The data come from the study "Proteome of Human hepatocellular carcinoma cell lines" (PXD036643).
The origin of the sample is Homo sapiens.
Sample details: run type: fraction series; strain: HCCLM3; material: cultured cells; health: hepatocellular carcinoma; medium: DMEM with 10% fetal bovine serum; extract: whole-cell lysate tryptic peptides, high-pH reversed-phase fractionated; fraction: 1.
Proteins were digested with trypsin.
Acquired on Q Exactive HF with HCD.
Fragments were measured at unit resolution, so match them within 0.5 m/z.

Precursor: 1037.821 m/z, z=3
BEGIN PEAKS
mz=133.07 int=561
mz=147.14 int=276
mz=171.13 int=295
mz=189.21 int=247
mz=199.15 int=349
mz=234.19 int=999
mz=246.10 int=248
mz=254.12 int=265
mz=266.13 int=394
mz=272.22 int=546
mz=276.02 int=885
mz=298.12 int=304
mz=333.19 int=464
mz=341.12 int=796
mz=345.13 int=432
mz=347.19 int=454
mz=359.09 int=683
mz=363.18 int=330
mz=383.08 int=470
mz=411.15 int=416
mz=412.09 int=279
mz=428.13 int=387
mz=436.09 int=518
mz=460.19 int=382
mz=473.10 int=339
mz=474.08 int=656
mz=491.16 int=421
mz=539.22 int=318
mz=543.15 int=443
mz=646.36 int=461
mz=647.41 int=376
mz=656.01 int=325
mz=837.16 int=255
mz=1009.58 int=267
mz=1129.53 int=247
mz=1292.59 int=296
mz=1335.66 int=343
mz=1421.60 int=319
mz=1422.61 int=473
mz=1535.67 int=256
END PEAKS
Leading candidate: ESC[Carbamidomethyl]DC[Carbamidomethyl]LQGFQLTHSLGGGTGSGMGTLLISK, 30%; else ESC[Carbamidomethyl]DC[Carbamidomethyl]LQGFQLTHSLGGGTGSGMGTLLLSK, 30%
Precursor neutral mass: 3110.441 Da
Peak identities for the leading candidate:
BEGIN PEAKS
mz=133.07 int=561 <unknown>
mz=147.14 int=276 <y_1>
mz=171.13 int=295 <unknown>
mz=189.21 int=247 <b_3 2+ or a_2>
mz=199.15 int=349 <unknown>
mz=234.19 int=999 <y_2>
mz=246.10 int=248 <unknown>
mz=254.12 int=265 <unknown>
mz=266.13 int=394 <unknown>
mz=272.22 int=546 <unknown>
mz=276.02 int=885 <unknown>
mz=298.12 int=304 <unknown>
mz=333.19 int=464 <unknown>
mz=341.12 int=796 <unknown>
mz=345.13 int=432 <unknown>
mz=347.19 int=454 <y_3>
mz=359.09 int=683 <b_3-H2O>
mz=363.18 int=330 <unknown>
mz=383.08 int=470 <unknown>
mz=411.15 int=416 <unknown>
mz=412.09 int=279 <unknown>
mz=428.13 int=387 <unknown>
mz=436.09 int=518 <unknown>
mz=460.19 int=382 <y_4>
mz=473.10 int=339 <unknown>
mz=474.08 int=656 <b_4-H2O>
mz=491.16 int=421 <unknown>
mz=539.22 int=318 <unknown>
mz=543.15 int=443 <unknown>
mz=646.36 int=461 <unknown>
mz=647.41 int=376 <unknown>
mz=656.01 int=325 <unknown>
mz=837.16 int=255 <y_18 2+>
mz=1009.58 int=267 <unknown>
mz=1129.53 int=247 <unknown>
mz=1292.59 int=296 <unknown>
mz=1335.66 int=343 <y_15>
mz=1421.60 int=319 <b_12-H2O>
mz=1422.61 int=473 <unknown>
mz=1535.67 int=256 <y_17>
END PEAKS